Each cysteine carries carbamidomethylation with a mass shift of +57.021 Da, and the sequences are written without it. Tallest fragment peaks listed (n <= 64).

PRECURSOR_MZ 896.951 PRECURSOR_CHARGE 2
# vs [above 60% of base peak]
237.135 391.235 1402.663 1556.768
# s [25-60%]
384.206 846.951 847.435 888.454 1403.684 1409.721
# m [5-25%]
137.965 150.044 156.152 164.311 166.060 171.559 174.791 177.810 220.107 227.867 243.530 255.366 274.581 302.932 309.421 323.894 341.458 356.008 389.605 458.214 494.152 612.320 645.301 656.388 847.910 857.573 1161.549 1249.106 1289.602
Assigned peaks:
mz,ion
391.24,y3
1409.72,y11
1556.77,y12
847.44,y13(2+)
237.14,b2
384.21,b3
612.32,b4
1289.60,b10
645.30,b10(2+)
1402.66,b11
888.45,precursor-17(2+)
Peptide matches:
* VHFK[Succinyl]DGVYENIPFK (confidence 40%)

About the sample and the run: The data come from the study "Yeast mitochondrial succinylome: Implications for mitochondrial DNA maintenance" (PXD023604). The specimen is from Saccharomyces cerevisiae. The study maps lysine succinylation of proteins in purified mitochondria of Saccharomyces cerevisiae. Mitoplasts from wild type and an LSC1 deletion strain (succinyl-CoA ligase subunit) were analysed in biological triplicates, with anti-succinyllysine enrichment and a protein background aliquot. Sample conditions: material: mitochondria (mitoplasts); genotype: wild type; extract: anti-succinyllysine enrichment. Cleavage enzyme: trypsin. Instrument: LTQ Orbitrap Elite (fragmentation by HCD).